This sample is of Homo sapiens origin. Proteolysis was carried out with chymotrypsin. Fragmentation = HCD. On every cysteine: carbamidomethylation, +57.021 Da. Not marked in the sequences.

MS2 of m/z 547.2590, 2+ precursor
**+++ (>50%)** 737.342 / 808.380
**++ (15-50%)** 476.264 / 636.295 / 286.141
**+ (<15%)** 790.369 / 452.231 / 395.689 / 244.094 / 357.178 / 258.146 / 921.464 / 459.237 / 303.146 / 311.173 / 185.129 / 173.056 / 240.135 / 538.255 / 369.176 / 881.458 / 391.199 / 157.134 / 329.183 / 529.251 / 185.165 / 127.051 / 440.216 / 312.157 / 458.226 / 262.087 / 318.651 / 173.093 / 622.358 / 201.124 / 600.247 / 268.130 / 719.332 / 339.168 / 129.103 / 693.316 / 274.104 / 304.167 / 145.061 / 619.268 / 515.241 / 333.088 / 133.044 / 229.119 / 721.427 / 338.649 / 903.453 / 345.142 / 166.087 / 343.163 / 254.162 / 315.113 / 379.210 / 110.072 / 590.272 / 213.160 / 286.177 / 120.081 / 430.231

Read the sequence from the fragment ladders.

Precursor: m/z 547.2590; charge: 2+; neutral mass: 1092.503 Da.

y series (read from the C-terminus; start 19.018, water plus a proton):
y1 166.087: +147.069 = F
y3 379.210: +213.123 = a mass that would fit G + R, or N + V
y4 476.264: +97.054 = P
y5 636.295: +160.031 = C(+57.02)
y6 737.342: +101.047 = T
y7 808.380: +71.038 = A
y8 921.464: +113.084 = L/I
From the final y ion to the full peptide (MH+): 172.05 = a mass that would fit D + G

From the N-terminus, the b series, with one proton (1.007) as its origin:
b2 173.056: +172.049 = a mass that would fit D + G
b3 286.141: +113.085 = L/I
b4 357.178: +71.037 = A
b5 458.226: +101.048 = T

Combined: <gap 172.049>LATCP<gap 213.123>F. These steps give only the mass of each gap. I and L are not distinguished.

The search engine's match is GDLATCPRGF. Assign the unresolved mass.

172.049: GD, 172.048 by calculation
213.123: RG, 213.123 by calculation
Whole peptide: calculated 1092.502 Da, measured 1092.503.

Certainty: 99%
Ion assignments: 166.087 -> y1+, 379.210 -> y3+, 476.264 -> y4+, 636.295 -> y5+, 318.651 -> y5++, 737.342 -> y6+, 369.176 -> y6++, 808.380 -> y7+, 921.464 -> y8+, 173.056 -> b2+, 286.141 -> b3+, 357.178 -> b4+, 458.226 -> b5+, 459.237 -> y4-NH3+, 619.268 -> y5-NH3+, 719.332 -> y6-H2O+, 790.369 -> y7-H2O+, 395.689 -> y7-H2O++, 903.453 -> y8-H2O+, 452.231 -> y8-H2O++, 268.130 -> b3-H2O+, 339.168 -> b4-H2O+, 440.216 -> b5-H2O+, 600.247 -> b6-H2O+, 145.061 -> a2+, 258.146 -> a3+, 329.183 -> a4+, 430.231 -> a5+, 538.255 -> prec-H2O++, 157.134 -> int LA-CO, 173.093 -> int AT, 185.129 -> int LA, 201.124 -> int DL-CO, 229.119 -> int DL, 254.162 -> int PR, 262.087 -> int TC, 286.177 -> int LAT, 515.241 -> int TCPR, 120.081 -> immonium F, 133.044 -> immonium C(cam)